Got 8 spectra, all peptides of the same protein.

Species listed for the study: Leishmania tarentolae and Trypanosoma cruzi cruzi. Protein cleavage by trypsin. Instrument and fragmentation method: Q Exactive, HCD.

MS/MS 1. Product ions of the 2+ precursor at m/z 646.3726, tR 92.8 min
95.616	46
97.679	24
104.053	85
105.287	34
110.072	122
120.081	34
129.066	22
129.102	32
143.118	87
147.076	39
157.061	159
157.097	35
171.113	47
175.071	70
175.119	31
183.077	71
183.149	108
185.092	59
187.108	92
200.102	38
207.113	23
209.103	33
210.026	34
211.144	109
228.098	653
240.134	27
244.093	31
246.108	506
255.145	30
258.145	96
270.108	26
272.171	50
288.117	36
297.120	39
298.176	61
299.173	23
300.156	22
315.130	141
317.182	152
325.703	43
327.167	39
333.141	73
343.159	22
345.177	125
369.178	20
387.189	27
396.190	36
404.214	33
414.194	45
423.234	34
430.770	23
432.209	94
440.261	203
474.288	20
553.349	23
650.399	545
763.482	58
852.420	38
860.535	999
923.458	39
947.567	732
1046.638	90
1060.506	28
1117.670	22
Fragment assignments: y1+ (175.12), y2+ (272.17), y4+ (440.26), y5+ (553.35), y6+ (650.40), y6++ (325.70), y7+ (763.48), y8+ (860.54), y8++ (430.77), y9+ (947.57), y9++ (474.29), y10+ (1046.64), y11+ (1117.67), b2+ (175.07), b3+ (246.11), b4+ (345.18), b5+ (432.21), y2-NH3+ (255.15), y4-NH3+ (423.23), b2-H2O+ (157.06), b3-H2O+ (228.10), b4-H2O+ (327.17), b5-H2O+ (414.19), a2+ (147.08), a4+ (317.18), a5+ (404.21), internal AV-CO (143.12), internal SP-CO (157.10), internal AV (171.11), internal PL-CO (183.15), internal SP (185.09), internal VS (187.11), internal PL (211.14), internal SAV-H2O (240.13), internal SAV (258.15), internal SPL (298.18)
Top candidate: SSAVSPLPLPAPR (very high)

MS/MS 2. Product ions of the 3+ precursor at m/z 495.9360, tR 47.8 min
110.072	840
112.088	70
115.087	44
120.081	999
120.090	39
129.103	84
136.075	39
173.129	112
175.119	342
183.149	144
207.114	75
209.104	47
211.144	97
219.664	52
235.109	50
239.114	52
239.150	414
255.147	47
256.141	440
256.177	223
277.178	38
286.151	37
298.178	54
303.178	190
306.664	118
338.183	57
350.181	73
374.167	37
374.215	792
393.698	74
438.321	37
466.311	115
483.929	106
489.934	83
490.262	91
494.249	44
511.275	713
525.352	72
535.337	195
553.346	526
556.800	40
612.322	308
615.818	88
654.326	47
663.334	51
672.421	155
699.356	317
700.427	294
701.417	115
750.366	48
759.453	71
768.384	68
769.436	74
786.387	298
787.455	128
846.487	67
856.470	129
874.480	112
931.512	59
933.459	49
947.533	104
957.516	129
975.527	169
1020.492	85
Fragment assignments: y1+ (175.12), y2+ (303.18), y3+ (374.22), y4+ (511.28), y4++ (256.14), y5+ (612.32), y5++ (306.66), y6+ (699.36), y6++ (350.18), y7+ (786.39), y7++ (393.70), y8+ (933.46), y9+ (1020.49), y11++ (615.82), b2+ (256.18), b4+ (466.31), b5+ (553.35), b5++ (277.18), b7+ (787.46), b8+ (874.48), b9+ (975.53), b10++ (556.80), y2-NH3+ (286.15), y4-NH3+ (494.25), y7-H2O+ (768.38), b2-NH3+ (239.15), b2-NH3++ (120.08), b5-H2O+ (535.34), b7-H2O+ (769.44), b8-H2O+ (856.47), b9-H2O+ (957.52), a4+ (438.32), a5+ (525.35), a7+ (759.45), a8+ (846.49), a9+ (947.53), p-H2O+++ (489.93), p-NH3+++ (490.26), internal PL-CO (183.15), internal SF-CO (207.11), internal HA (209.10), internal PL (211.14), internal SF (235.11), internal TH (239.11), internal PLS (298.18), Imm-H (110.07), Imm-R-NH3 (112.09)
Top candidate: VRPLSFSSTHAQR (very high)

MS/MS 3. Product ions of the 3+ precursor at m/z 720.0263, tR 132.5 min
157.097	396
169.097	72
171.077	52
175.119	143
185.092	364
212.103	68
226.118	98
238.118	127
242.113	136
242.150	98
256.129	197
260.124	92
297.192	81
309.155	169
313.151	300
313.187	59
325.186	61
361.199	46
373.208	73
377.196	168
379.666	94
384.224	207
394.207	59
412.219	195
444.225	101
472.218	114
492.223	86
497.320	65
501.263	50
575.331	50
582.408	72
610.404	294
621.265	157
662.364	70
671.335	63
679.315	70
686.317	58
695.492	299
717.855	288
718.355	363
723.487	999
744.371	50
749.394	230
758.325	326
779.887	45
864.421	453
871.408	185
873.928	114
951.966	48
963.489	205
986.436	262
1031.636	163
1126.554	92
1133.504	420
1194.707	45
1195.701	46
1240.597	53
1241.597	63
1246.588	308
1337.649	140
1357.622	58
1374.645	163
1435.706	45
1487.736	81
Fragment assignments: y1+ (175.12), y3+ (377.20), y4+ (492.22), y5+ (621.27), y6+ (758.33), y6++ (379.67), y7+ (871.41), y8+ (986.44), y9+ (1133.50), y10+ (1246.59), y11+ (1374.65), y12+ (1487.74), y12++ (744.37), y13++ (779.89), y15++ (873.93), y17++ (951.97), b2+ (185.09), b3+ (256.13), b4+ (313.15), b5+ (412.22), b8+ (671.34), y11-NH3+ (1357.62), y11-NH3++ (679.32), b3-H2O+ (238.12), b5-H2O+ (394.21), a2+ (157.10), a5+ (384.22), internal PA (169.10), internal PAG (226.12), internal STA-H2O (242.11), internal LQ (242.15), internal STA (260.12), internal ALQ (313.19), internal PAGV (325.19), internal STAL (373.21)
Top candidate: SPAGVSTALQLFDIHEDAMR (very high)
Probable second peptide in the scan: IRNLLLPPNYVDSSTLWR (3+), giving y2+ (361.20), b4+ (497.32), y4+ (575.33), b5+ (610.40), y5+ (662.36), b6+ (723.49), y6+ (749.39), y7+ (864.42), y8+ (963.49), b9+ (1031.64), y9+ (1126.55), b10+ (1194.71), y10+ (1240.60), y11+ (1337.65)

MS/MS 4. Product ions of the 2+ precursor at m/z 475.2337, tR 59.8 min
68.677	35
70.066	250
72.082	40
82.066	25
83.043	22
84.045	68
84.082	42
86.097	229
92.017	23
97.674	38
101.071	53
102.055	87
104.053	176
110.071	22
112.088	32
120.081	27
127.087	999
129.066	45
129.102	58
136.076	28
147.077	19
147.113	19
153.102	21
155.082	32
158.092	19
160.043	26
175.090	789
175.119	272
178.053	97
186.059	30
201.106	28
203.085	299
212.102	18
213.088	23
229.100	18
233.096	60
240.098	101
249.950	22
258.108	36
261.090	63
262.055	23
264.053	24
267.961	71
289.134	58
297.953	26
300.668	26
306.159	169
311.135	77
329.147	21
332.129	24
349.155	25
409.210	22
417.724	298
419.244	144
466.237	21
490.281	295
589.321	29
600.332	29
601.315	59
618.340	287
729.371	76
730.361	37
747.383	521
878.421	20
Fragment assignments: y1+ (175.12), y2+ (306.16), y3+ (419.24), y4+ (490.28), y5+ (618.34), y6+ (747.38), y7+ (878.42), b2+ (203.09), b3+ (332.13), y1-NH3+ (158.09), y2-NH3+ (289.13), y5-NH3+ (601.32), y6-H2O+ (729.37), y6-NH3+ (730.36), a2+ (175.09), internal ME-CO (233.10), internal EQ-H2O (240.10), internal EQ (258.11), internal ME (261.09), internal EQA-H2O (311.14), internal EQA (329.15), Imm-E-H2O (84.05), Imm-L/I (86.10), Imm-Q (101.07), Imm-E (102.06), Imm-M (104.05), Imm-R-NH3 (112.09)
Top candidate: AMEQALMR (very high)

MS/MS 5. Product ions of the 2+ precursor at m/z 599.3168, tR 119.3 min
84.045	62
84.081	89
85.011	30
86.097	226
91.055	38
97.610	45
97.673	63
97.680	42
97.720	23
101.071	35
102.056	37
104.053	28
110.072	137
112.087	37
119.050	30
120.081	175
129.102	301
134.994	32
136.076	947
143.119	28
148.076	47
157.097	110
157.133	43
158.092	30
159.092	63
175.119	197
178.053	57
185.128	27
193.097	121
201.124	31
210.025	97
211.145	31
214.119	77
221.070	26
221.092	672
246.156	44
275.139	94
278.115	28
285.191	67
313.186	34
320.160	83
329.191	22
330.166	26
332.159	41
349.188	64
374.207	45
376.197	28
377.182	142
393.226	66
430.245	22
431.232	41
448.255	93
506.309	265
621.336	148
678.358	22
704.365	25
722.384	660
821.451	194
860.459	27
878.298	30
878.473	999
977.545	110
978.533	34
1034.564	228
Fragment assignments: y1+ (175.12), y2+ (246.16), y3+ (393.23), y4+ (506.31), y5+ (621.34), y6+ (722.38), y7+ (821.45), y8+ (878.47), y9+ (977.55), y10+ (1034.56), b2+ (221.09), b3+ (320.16), b4+ (377.18), y1-NH3+ (158.09), y3-NH3+ (376.20), y8-H2O+ (860.46), a2+ (193.10), a4+ (349.19), internal GV-CO (129.10), internal GV (157.10), internal VT (201.12), internal GVG (214.12), internal GVGV (313.19), internal TDL (330.17), Imm-L/I (86.10), Imm-R-NH3 (112.09), Imm-F (120.08), Imm-Y (136.08)
Top candidate: YGVGVTDLFAR (very high)

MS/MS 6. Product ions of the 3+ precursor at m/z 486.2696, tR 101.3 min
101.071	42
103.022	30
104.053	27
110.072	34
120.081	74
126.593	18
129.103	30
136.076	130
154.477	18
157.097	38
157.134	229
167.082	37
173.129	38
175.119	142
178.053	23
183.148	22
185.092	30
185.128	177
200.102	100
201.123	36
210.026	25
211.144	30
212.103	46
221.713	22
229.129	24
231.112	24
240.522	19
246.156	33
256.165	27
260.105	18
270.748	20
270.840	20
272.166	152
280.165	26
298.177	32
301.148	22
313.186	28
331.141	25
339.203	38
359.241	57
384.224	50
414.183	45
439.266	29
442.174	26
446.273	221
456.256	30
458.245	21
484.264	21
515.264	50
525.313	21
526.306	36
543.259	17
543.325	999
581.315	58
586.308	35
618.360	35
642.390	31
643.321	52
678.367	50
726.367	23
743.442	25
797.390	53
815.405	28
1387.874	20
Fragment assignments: y1+ (175.12), y2+ (246.16), y3+ (359.24), y4+ (446.27), y5+ (543.33), y5++ (272.17), y6+ (642.39), y7+ (743.44), b2+ (185.13), b3+ (256.17), b4+ (384.22), b5+ (515.26), b7+ (643.32), b9+ (815.41), y2-NH3+ (229.13), y5-H2O+ (525.31), y6-NH3++ (313.19), b9-H2O+ (797.39), a2+ (157.13), internal PS-CO (157.10), internal PS-H2O (167.08), internal TV-CO (173.13), internal PS (185.09), internal AQ (200.10), internal TV (201.12), internal QM (260.11), internal TVP-H2O (280.17), internal TVP (298.18), internal AQM (331.14), Imm-Q (101.07), Imm-M (104.05)
Top candidate: ALAQMAGATVPSLAR (very high)

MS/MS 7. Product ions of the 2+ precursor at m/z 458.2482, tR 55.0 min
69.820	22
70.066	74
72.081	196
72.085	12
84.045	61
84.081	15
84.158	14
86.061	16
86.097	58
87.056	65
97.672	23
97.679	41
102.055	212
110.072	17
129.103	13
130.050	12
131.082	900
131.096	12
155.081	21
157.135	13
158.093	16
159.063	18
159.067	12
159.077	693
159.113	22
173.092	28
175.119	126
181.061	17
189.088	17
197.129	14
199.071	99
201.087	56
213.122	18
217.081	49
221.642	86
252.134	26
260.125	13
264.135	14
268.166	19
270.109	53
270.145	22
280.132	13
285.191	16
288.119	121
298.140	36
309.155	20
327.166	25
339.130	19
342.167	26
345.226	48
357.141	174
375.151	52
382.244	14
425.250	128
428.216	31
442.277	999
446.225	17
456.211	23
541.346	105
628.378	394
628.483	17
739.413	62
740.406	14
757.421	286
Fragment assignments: y1+ (175.12), y3+ (345.23), y4+ (442.28), y4++ (221.64), y5+ (541.35), y6+ (628.38), y7+ (757.42), b2+ (159.08), b3+ (288.12), b4+ (375.15), y1-NH3+ (158.09), y4-NH3+ (425.25), y7-H2O+ (739.41), b3-H2O+ (270.11), b4-H2O+ (357.14), b5-H2O+ (456.21), a2+ (131.08), a3+ (260.13), internal PG (155.08), internal AE-CO (173.09), internal ES-CO (189.09), internal VP (197.13), internal ES-H2O (199.07), internal AE (201.09), internal ES (217.08), internal PGL (268.17), Imm-P (70.07), Imm-V (72.08), Imm-E-H2O (84.05), Imm-L/I (86.10), Imm-E (102.06)
Top candidate: SAESVPGLR (very high)

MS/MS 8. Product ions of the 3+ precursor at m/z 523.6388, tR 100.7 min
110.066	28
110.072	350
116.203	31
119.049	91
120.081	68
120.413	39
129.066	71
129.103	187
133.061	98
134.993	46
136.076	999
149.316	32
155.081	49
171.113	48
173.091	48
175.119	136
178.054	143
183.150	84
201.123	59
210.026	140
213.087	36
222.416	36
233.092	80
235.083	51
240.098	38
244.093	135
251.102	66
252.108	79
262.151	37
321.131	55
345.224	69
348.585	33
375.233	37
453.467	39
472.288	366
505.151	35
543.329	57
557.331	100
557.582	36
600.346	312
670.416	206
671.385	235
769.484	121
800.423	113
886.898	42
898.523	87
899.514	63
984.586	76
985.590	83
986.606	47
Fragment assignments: y1+ (175.12), y2+ (262.15), y3+ (375.23), y4+ (472.29), y5+ (543.33), y6+ (600.35), y7+ (671.39), y8+ (800.42), b5+ (557.33), b6+ (670.42), b7+ (769.48), b8+ (898.52)
Top candidate: KTLDVLVEAGAPLSR (very high)

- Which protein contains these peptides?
  Pentacotripeptide-repeat region of PRORP domain-containing protein (LtaPh_1809200, A0A640KFG6, Leishmania tarentolae).

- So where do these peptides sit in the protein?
  VRPLSFSSTHAQR (46-58), KTLDVLVEAGAPLSR (526-540), SPAGVSTALQLFDIHEDAMR (586-605), ALAQMAGATVPSLAR (606-620), AMEQALMR (657-664), YGVGVTDLFAR (821-831), SAESVPGLR (894-902), SSAVSPLPLPAPR (1060-1072).

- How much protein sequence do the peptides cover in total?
  They cover 104 of 1092 residues (10%).